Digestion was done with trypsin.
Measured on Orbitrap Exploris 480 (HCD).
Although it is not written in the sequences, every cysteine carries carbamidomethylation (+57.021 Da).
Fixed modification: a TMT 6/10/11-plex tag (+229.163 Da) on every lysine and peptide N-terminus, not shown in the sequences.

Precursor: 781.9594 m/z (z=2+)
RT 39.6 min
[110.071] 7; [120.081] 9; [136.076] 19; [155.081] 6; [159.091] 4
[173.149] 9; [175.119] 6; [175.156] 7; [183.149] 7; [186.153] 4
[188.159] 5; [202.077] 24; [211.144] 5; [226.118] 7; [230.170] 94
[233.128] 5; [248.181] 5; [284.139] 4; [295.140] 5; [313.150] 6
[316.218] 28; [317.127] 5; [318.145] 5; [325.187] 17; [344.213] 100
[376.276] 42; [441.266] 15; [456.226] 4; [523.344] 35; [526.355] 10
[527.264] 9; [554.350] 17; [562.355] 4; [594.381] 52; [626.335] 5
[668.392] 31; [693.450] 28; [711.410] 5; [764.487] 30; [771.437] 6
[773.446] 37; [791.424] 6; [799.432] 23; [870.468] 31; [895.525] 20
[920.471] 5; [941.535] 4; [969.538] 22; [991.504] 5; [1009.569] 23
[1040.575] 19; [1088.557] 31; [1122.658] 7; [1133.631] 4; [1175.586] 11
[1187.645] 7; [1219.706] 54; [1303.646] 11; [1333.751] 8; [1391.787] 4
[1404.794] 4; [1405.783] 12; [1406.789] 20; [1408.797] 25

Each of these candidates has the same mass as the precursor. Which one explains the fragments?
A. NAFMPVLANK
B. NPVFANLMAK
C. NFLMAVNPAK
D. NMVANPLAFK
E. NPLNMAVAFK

NPLNMAVAFK, listed as E. In terms of matched b and y ions, the counts are 4 for A, 6 for B, 4 for C, 8 for D and 18 for E.

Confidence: near certain
Fragment matches:
ion	m/z
b1	344.213
cleaved tag	230.170
y9	1219.706
y3	594.381
y1	376.276
parent-NH3²⁺	773.446
y2	523.344
b4	668.392
b6	870.468
y5	764.487
y4	693.450
a1	316.218
b5	799.432
y7	1009.569
b7	969.538
y6	895.525
b8	1040.575
b3	554.350
internal PLN	325.187
b2	441.266
a3	526.355
internal PLNMA	527.264
F immonium	120.081
internal PL-CO	183.149
y8	1122.658
b9	1187.645
a5	771.437
internal PL	211.144
internal NMA	317.127
internal PLNMAV	626.335
internal PLNM	456.226